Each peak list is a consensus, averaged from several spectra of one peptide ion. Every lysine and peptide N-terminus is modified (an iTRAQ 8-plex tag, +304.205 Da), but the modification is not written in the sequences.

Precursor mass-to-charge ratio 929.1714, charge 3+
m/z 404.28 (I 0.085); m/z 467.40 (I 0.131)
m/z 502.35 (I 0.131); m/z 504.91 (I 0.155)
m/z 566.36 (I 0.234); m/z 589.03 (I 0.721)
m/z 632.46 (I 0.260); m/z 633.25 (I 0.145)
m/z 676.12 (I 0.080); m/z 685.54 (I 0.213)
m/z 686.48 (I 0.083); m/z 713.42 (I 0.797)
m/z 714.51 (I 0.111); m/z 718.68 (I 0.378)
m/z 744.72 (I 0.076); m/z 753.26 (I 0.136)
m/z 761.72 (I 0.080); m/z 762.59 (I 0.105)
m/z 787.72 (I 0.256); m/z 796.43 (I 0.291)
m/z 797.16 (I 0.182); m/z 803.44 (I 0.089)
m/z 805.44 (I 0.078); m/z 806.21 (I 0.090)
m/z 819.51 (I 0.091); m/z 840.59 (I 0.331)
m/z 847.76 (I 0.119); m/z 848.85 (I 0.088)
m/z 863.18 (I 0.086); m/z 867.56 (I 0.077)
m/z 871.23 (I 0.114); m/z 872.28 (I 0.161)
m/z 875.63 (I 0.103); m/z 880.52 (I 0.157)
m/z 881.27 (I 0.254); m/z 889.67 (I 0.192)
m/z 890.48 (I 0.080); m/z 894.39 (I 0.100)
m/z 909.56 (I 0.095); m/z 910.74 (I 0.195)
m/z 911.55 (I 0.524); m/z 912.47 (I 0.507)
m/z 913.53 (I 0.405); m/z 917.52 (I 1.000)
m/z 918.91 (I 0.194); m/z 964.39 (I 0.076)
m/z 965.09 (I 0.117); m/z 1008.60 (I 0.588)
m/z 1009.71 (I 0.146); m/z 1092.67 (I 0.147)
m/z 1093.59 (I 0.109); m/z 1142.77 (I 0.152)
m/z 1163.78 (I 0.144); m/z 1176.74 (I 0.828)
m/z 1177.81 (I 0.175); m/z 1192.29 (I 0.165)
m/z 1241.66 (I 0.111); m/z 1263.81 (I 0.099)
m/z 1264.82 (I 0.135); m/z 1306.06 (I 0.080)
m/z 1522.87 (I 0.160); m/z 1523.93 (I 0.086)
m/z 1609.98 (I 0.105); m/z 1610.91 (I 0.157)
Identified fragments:
- y4, 502.35
- y8, 840.59
- y9, 911.55
- y10, 1008.60
- y10^2+, 504.91
- y12, 1176.74
- y12^2+, 589.03
- y13, 1263.81
- y13^2+, 632.46
- y14^2+, 676.12
- y18^2+, 847.76
- b1, 404.28
- b5, 819.51
- b8, 1092.67
- b9, 1163.78
- b10, 1264.82
- b12^2+, 718.68
- b13, 1522.87
- b14, 1609.98
- b14^2+, 805.44
- b16^2+, 889.67
- b22^2+, 1142.77
- b24^2+, 1241.66
- b14-H2O^2+, 796.43
- b16-H2O^2+, 880.52
- b18-H2O^2+, 964.39
- y10 13C, 1009.71
- b8 13C, 1093.59
- y12 13C, 1177.81
- b13 13C, 1523.93
Candidate: VSTVQSSVATNGSSPAPAPAAVVVER [strong]
Modified residues: only the fixed ones; Molecular formula: C112[13C]7H201N34[15N]O41; Calculated monoisotopic mass: 2784.4924 Da; Cleavages seen: 13 of 25; Protein: ATP phosphoribosyltransferase 1, chloroplastic (HISN1A, Q9S762)

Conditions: The sample comes from Arabidopsis thaliana. Method used for fragmentation: CID. Fragment tolerance: 0.5 m/z.